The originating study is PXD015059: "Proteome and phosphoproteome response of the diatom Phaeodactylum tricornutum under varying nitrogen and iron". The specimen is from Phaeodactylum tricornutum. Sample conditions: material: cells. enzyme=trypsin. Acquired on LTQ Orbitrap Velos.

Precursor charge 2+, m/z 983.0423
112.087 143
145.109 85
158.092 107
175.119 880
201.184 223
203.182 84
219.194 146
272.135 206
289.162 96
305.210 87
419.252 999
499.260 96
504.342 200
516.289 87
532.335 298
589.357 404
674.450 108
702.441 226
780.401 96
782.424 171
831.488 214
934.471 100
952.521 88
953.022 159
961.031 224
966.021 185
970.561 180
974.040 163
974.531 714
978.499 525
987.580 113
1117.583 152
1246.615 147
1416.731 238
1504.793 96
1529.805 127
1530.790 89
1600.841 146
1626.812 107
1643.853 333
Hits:
- [iTRAQ8plex]-NLGIERPTYTNLNR - 0.99
Modified residues: an iTRAQ 8-plex tag on the N-terminus
Formula: C78[13C]7H141N26[15N]O26
Theoretical neutral mass: 1964.0746 Da
Error: -2.3 ppm
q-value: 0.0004
Protein: Tubulin alpha chain (Q5G916)
Residues: 216-229
Taxon: Phaeodactylum tricornutum
Matched peaks:
b1	419.252
y1	175.119
parent-NH3²⁺	974.531
y8	978.499
b3	589.357
b2	532.335
y12-NH3	1416.731
b4	702.441
b5	831.488
y2-NH3	272.135
a2	504.342
b6-NH3	970.561
b11²⁺	782.424
parent-H2O²⁺	974.040
y9-NH3	1117.583
y10-NH3	1246.615
R-NH3 immonium	112.087
y13-NH3	1529.805
b6	987.580
a4	674.450
y1-NH3	158.092
y6	780.401
y4-NH3	499.260
y2	289.162
intact tag	305.210
y4	516.289